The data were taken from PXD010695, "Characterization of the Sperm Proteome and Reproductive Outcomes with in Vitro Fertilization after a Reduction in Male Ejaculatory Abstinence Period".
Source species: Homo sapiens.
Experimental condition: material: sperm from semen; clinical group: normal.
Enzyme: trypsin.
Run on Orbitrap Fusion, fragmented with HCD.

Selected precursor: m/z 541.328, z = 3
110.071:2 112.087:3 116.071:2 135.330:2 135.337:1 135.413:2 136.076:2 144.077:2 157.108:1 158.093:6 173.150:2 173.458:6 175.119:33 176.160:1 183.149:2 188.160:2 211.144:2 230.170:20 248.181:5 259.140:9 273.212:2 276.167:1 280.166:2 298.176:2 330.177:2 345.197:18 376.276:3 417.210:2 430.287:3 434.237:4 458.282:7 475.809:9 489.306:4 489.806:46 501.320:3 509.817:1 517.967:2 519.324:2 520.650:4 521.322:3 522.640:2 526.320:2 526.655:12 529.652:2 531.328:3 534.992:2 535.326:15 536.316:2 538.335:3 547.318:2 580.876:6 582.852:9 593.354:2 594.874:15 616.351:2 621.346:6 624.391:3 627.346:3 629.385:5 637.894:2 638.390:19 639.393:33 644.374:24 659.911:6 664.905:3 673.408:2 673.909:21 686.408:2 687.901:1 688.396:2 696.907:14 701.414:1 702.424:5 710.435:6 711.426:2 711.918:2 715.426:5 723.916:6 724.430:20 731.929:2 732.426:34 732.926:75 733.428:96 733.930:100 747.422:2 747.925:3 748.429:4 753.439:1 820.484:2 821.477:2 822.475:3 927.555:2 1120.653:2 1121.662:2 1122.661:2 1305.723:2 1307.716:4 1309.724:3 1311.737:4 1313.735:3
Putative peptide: (tmt)-DLYK(tmt)PLSATR
Certainty: 99%
Mods: a TMT 6/10/11-plex tag on the N-terminus and a TMT 6/10/11-plex tag on K4
Elemental formula: C68[13C]8H126N16[15N]2O20
Share of listed intensity explained: 42%
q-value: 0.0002
Source protein: Leucine-rich repeat-containing protein 37A (LRRC37A, A6NMS7)
Position in protein: 1652-1661
Taxon: Homo sapiens
Neutral mass: 1620.962 Da
Residues the ladder does not order: none
Peak labels: [(175.12, "y1+ +R"), (276.17, "y2+ +T"), (434.24, "y4+ +SA"), (547.32, "y5+ +L"), (644.37, "y6+ +P"), (501.32, "y7++ +K(tmt)"), (582.85, "y8++ +Y"), (639.39, "y9++ +L"), (345.20, "b1+ +(tmt)-D"), (458.28, "b2+ +L"), (621.35, "b3+ +Y"), (489.81, "b4++ +K(tmt)"), (538.34, "b5++ +P"), (594.87, "b6++ +L"), (638.39, "b7++ +S"), (673.91, "b8++ +A"), (724.43, "b9++ +T"), (157.11, "y1-H2O+"), (158.09, "y1-NH3+"), (259.14, "y2-NH3+"), (330.18, "y3-NH3+"), (417.21, "y4-NH3+"), (627.35, "y6-NH3+"), (629.39, "b7-H2O++"), (664.91, "b8-H2O++"), (715.43, "b9-H2O++"), (430.29, "a2+"), (593.35, "a3+"), (535.33, "p-H2O+++"), (280.17, "int(PLS-H2O)"), (298.18, "int(PLS)"), (112.09, "Imm-R-NH3"), (136.08, "Imm-Y"), (230.17, "whole tag")]